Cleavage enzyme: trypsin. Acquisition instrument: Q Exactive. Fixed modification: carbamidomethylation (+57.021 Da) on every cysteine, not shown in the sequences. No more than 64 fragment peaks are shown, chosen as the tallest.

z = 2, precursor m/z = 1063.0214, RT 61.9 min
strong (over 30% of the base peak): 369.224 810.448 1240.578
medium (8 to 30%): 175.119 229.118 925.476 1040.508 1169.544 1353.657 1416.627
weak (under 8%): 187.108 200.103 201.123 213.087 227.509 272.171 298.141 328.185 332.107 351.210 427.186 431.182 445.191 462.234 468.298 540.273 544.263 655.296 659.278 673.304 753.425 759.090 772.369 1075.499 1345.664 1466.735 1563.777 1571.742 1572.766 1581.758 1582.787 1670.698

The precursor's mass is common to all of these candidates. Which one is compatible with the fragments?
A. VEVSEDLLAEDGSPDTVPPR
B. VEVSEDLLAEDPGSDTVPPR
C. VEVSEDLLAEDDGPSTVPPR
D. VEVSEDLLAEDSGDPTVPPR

Select C (VEVSEDLLAEDDGPSTVPPR).

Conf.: near certain
Fragment annotation: 175.12 y1 | 272.17 y2 | 369.22 y3 | 468.30 y4 | 753.43 y7 | 810.45 y8 | 925.48 y9 | 1040.51 y10 | 1169.54 y11 | 1240.58 y12 | 1353.66 y13 | 1466.74 y14 | 1581.76 y15 | 229.12 b2 | 328.19 b3 | 544.26 b5 | 659.28 b6 | 772.37 b7 | 1563.78 y15-18 | 201.12 a2 | 187.11 VS internal | 332.11 SED internal | 445.19 EVSE internal